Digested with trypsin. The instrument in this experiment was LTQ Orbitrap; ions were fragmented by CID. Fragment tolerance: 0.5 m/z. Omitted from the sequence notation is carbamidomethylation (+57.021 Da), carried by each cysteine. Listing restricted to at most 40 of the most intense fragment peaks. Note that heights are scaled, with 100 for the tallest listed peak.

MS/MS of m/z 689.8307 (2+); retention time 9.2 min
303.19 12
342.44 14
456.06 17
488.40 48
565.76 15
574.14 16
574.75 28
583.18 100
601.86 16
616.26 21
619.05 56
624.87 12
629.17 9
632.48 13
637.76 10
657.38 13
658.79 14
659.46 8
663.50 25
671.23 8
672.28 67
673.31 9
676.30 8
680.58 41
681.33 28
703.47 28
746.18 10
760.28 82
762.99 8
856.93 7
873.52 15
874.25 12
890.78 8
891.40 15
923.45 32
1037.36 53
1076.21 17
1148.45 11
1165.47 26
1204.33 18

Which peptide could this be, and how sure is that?
NVQNYGSQGQQR, probability 99%

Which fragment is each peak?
[(303.19, "y2"), (488.40, "y4"), (616.26, "y5"), (703.47, "y6"), (760.28, "y7"), (923.45, "y8"), (1037.36, "y9"), (1165.47, "y10"), (583.18, "y10++"), (456.06, "b4"), (619.05, "b5"), (676.30, "b6"), (891.40, "b8"), (1076.21, "b10"), (1204.33, "b11"), (1148.45, "y10-NH3"), (659.46, "b6-NH3"), (746.18, "b7-NH3"), (874.25, "b8-NH3"), (680.58, "precursor-H2O++")]

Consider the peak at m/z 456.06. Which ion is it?
m/z 456.06 represents b4, namely the first 4 residues (NVQN), charge 1+.

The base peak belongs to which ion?
The peak at m/z 583.18 belongs to y10++, i.e. the last 10 residues (QNYGSQGQQR), charge 2+.

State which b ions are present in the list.
b4, b5, b6, b8, b10 and b11.

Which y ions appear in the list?
y2, y4, y5, y6, y7, y8, y9 and y10.